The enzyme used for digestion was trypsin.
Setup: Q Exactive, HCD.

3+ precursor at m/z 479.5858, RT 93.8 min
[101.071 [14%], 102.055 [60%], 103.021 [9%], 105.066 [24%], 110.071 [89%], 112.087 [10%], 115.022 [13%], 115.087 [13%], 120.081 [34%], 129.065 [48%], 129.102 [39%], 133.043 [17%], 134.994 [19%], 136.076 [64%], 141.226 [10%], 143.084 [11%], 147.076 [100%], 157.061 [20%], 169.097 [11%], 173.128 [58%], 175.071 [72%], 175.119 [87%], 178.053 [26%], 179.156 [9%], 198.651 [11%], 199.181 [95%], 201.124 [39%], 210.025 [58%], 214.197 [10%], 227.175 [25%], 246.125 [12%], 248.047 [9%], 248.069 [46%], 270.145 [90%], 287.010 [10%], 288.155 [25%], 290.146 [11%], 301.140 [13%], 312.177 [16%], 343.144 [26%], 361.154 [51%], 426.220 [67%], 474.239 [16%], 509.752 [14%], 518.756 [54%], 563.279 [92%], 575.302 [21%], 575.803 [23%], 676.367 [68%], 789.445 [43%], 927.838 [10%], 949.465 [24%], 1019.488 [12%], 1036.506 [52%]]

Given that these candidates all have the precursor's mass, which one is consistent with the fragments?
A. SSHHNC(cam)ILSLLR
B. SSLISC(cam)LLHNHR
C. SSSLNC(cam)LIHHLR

B fits best.

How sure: confident
Fragment assignments: 110.071 (H immonium) | 112.087 (R-NH3 immonium) | 133.043 (C(cam) immonium) | 147.076 (a2) | 157.061 (b2-H2O) | 173.128 (int. SL-CO) | 175.071 (b2) | 175.119 (y1) | 199.181 (int. LI-CO) | 201.124 (int. SL) | 227.175 (int. LI) | 248.069 (int. SC(cam)) | 270.145 (b3-H2O) | 288.155 (b3) | 312.177 (y2) | 343.144 (int. ISC(cam)-H2O) | 361.154 (int. ISC(cam)) | 426.220 (y3) | 474.239 (int. LISC(cam)) | 509.752 (y8-H2O²⁺) | 518.756 (y8²⁺) | 563.279 (y4) | 575.302 (y9²⁺) | 575.803 (y9²⁺ isotope) | 676.367 (y5) | 789.445 (y6) | 949.465 (y7) | 1019.488 (y8-NH3) | 1036.506 (y8)